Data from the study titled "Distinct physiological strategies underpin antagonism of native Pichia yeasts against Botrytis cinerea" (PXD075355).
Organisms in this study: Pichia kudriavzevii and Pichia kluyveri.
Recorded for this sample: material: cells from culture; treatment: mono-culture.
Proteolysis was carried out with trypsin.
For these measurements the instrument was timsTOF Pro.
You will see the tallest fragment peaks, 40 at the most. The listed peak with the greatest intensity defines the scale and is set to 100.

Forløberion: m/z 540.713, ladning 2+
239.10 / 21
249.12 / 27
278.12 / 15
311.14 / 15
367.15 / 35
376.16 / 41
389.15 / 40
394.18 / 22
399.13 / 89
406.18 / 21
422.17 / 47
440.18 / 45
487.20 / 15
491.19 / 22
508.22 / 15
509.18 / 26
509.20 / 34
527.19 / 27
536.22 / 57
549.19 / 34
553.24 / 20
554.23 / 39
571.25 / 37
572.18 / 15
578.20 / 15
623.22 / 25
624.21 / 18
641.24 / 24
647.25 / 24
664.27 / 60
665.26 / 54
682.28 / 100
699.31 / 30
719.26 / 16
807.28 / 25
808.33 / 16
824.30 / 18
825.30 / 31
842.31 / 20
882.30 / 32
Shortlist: {"EFYNQC[Carbamidomethyl]GY": "secure, 98%"}
Calculated monoisotopic mass: 1079.4018 Da
Matched intensity: 59%
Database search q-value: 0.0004
Peak labels: y2 (239.10), a2 (249.12), internal-FY (311.14), y3 (399.13), b3-H2O (422.17), b3 (440.18), y4 (527.19), b4-H2O (536.22), internal-FYNQ (553.24), b4 (554.23), y5-NH3 (624.21), y5 (641.24), b5-H2O (664.27), b5-NH3 (665.26), b5 (682.28), b6-H2O (824.30), b6-NH3 (825.30), b6 (842.31), b7-NH3 (882.30)